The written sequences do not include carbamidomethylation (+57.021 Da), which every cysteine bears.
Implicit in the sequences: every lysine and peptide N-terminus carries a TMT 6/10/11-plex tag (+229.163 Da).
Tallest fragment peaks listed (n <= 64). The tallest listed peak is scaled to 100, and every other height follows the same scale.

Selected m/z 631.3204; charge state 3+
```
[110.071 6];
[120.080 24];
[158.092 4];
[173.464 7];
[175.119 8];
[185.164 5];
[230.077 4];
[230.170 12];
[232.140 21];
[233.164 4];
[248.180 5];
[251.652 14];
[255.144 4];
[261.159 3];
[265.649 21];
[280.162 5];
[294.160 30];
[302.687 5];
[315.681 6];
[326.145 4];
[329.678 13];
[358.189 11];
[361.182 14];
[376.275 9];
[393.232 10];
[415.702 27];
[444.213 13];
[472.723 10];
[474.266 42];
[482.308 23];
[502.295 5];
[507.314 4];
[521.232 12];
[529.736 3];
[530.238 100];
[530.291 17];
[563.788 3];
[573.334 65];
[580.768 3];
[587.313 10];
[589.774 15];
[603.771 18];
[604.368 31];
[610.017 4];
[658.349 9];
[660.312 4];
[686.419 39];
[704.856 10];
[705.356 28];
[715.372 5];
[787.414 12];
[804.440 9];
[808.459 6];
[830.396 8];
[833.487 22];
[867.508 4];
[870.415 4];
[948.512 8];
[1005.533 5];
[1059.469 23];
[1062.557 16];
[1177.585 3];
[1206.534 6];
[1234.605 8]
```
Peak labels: [(175.119, "y1"), (232.140, "y2"), (361.182, "y3"), (474.266, "y4"), (573.334, "y5"), (686.419, "y6"), (833.487, "y7"), (948.512, "y8"), (1005.533, "y9"), (1062.557, "y10"), (1177.585, "y11"), (1234.605, "y12"), (393.232, "b1"), (530.291, "b2"), (265.649, "b2²⁺"), (587.313, "b3"), (294.160, "b3²⁺"), (658.349, "b4"), (329.678, "b4²⁺"), (715.372, "b5"), (358.189, "b5²⁺"), (830.396, "b6"), (415.702, "b6²⁺"), (444.213, "b7²⁺"), (472.723, "b8²⁺"), (1059.469, "b9"), (530.238, "b9²⁺"), (1206.534, "b10"), (603.771, "b10²⁺"), (660.312, "b11²⁺"), (158.092, "y1-NH3"), (521.232, "b9-H2O²⁺"), (502.295, "a2"), (230.077, "internal GDG"), (233.164, "internal FL-CO"), (261.159, "internal FL"), (110.071, "H immonium"), (120.080, "F immonium"), (230.170, "cleaved tag")]
Top hit: YHGAGDGGDFLVIEGR
Confidence in the match: secure, 99%
Other possibilities: none
Molecular formula: C81[13C]4H127N22[15N]O26
Calculated monoisotopic mass: 1890.9427 Da
Bonds covered: 15 of 15
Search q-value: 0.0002
Protein: Lethal giant larvae (Lgl)-like C-terminal domain-containing protein (CTHT_0016850, G0S2D5)
Residues: 929-944
Species: Chaetomium thermophilum
Precursor neutral mass: 1890.939 Da

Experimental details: The sample was prepared from Thermochaetoides thermophila. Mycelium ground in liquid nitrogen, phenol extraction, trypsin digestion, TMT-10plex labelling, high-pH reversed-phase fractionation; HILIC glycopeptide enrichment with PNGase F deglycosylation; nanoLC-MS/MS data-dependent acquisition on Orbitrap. Recorded for this sample: strain: CGMCC 3.17990; material: mycelium; medium: CCM medium; time: 3 days growth; temperature: 30, 50 and 55 °C mixed in one TMT set; fraction: 10. The proteins were cleaved with trypsin. Precursors were fragmented using HCD; instrument: Q Exactive Plus.